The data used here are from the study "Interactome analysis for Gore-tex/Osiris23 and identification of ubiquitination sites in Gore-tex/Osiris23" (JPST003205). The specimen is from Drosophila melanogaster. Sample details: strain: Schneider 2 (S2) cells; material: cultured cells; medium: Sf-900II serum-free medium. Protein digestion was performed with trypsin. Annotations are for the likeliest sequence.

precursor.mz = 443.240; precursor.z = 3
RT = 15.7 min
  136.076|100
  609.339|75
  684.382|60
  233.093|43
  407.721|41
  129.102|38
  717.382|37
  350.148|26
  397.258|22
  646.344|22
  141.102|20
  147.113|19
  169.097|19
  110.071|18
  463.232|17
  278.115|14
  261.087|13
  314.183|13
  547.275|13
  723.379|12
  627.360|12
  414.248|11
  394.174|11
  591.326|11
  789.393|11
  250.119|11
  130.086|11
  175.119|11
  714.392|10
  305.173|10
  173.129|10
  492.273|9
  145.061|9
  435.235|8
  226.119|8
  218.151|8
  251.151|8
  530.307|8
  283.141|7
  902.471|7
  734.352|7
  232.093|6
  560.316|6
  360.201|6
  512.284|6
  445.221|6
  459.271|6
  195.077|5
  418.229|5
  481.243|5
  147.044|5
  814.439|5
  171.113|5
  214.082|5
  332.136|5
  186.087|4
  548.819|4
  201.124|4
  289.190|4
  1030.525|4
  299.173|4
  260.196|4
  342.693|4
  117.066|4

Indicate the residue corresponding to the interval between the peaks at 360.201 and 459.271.
The two peaks differ by 99.070; this matches valine (V), residue mass 99.068.

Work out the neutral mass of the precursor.
By the relation M = (m/z − 1.00728) × 3, M is 1326.698 Da.

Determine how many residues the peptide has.
Number of residues: 13.

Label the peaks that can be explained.
117.066 -> a2, 145.061 -> b2, 175.119 -> y1, 214.082 -> b3-H2O, 232.093 -> b3, 342.693 -> y6++, 360.201 -> y3, 435.235 -> b9++, 459.271 -> y4, 492.273 -> y9++, 548.819 -> y10++, 684.382 -> y6, 723.379 -> b8-H2O

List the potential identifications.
{"SGSLGNKPQVANR": "99%"}

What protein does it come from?
La-related protein 1 (larp, Q9VAW5), residues 1585 to 1597; number of other genes with the same peptide: 1.